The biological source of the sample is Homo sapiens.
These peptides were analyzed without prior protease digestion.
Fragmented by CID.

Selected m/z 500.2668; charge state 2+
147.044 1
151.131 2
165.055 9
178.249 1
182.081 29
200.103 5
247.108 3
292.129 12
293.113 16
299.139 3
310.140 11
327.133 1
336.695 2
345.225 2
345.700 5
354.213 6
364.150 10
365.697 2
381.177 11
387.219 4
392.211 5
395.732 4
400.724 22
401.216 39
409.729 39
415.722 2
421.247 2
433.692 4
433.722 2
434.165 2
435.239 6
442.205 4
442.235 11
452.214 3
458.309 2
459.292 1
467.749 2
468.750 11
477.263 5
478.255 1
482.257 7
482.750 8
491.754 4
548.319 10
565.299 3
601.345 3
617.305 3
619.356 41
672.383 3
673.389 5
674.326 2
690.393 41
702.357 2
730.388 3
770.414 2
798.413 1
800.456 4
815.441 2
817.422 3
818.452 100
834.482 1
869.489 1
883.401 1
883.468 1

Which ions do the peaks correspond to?
182.081: y1
310.140: y2
381.177: y3
452.214: y4
565.299: y5
702.357: y6
815.441: y7
435.239: b4
548.319: b5
619.356: b6
690.393: b7
345.700: b7(2+)
818.452: b8
409.729: b8(2+)
292.129: y2-H2O
293.113: y2-NH3
364.150: y3-NH3
798.413: y7-NH3
601.345: b6-H2O
672.383: b7-H2O
336.695: b7-H2O(2+)
400.724: b8-H2O(2+)
401.216: b8-NH3(2+)
491.754: prec-NH3(2+)
200.103: int. AQ

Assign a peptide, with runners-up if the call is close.
SPLHLAAQY
Assignment confidence: 99%

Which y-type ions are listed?
y1, y2, y3, y4, y5, y6 and y7.

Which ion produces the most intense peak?
The ion at m/z 818.452 is b8, corresponding to the first 8 residues (SPLHLAAQ), charge 1+.

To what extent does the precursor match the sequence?
The m/z calculates to 500.2665, so the error is +0.5 ppm.

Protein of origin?
GA-binding protein subunit beta-1 (GABPB1, Q06547), residues 40 to 48 (shared; other genes: 1).